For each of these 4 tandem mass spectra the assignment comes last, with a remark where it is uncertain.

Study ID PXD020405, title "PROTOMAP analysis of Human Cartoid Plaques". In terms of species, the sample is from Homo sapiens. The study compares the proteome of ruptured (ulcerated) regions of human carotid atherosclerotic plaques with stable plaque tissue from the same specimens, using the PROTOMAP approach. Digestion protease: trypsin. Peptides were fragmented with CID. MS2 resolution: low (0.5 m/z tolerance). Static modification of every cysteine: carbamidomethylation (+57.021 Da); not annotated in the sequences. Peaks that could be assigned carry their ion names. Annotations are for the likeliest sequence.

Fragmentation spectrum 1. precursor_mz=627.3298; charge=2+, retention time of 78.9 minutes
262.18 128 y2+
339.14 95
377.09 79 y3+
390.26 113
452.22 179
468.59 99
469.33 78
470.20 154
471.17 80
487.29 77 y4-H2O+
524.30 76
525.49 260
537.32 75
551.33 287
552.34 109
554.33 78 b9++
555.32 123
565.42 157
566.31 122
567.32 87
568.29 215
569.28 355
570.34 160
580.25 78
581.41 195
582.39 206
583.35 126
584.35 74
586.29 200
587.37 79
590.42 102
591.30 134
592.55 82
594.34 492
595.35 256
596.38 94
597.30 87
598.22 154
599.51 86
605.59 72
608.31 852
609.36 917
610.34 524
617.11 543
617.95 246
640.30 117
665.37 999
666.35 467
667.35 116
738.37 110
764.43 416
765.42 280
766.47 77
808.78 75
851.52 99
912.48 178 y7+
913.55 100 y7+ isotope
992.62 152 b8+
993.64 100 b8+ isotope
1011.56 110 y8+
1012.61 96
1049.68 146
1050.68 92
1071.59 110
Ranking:
* NQVFLFKDDK (confidence 90%)

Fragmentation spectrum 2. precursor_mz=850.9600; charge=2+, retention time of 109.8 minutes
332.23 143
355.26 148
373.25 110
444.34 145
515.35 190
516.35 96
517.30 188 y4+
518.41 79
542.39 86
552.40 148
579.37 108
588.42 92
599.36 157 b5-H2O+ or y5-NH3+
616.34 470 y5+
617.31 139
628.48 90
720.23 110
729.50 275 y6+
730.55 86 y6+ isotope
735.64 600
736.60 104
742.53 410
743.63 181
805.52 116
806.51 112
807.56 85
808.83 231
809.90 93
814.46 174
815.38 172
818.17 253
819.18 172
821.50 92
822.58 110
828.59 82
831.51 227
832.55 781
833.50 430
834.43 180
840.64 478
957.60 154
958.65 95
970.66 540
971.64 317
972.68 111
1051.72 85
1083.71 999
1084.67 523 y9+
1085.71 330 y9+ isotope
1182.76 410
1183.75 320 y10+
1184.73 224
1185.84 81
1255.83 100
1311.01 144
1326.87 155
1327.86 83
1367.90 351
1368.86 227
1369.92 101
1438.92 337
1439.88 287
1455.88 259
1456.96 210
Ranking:
* M(ox)IQEVMHSLVKLTR (confidence 85%)

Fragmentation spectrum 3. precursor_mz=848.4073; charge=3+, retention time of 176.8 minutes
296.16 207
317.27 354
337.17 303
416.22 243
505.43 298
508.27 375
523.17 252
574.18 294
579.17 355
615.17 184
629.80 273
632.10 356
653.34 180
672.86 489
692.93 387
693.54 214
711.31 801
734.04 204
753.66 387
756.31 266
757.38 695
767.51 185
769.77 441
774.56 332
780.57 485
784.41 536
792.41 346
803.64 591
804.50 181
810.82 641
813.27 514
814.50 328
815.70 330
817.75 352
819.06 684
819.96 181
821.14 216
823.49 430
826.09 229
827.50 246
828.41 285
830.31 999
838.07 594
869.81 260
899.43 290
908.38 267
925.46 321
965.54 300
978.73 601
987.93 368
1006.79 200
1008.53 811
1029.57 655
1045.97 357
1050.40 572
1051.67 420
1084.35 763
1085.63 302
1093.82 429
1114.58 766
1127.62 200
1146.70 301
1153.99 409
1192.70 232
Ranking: unknown

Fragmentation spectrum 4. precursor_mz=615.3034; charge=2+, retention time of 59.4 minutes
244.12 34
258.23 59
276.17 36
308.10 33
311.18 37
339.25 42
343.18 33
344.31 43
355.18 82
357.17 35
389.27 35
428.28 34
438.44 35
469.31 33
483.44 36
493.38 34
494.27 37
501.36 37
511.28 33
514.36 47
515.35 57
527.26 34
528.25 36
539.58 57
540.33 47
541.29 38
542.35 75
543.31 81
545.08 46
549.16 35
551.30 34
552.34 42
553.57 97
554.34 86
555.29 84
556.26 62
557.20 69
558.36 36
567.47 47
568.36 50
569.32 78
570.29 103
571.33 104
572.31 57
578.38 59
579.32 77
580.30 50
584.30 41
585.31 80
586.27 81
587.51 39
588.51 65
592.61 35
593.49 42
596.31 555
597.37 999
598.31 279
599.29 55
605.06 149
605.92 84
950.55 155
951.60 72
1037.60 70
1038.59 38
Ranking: unassigned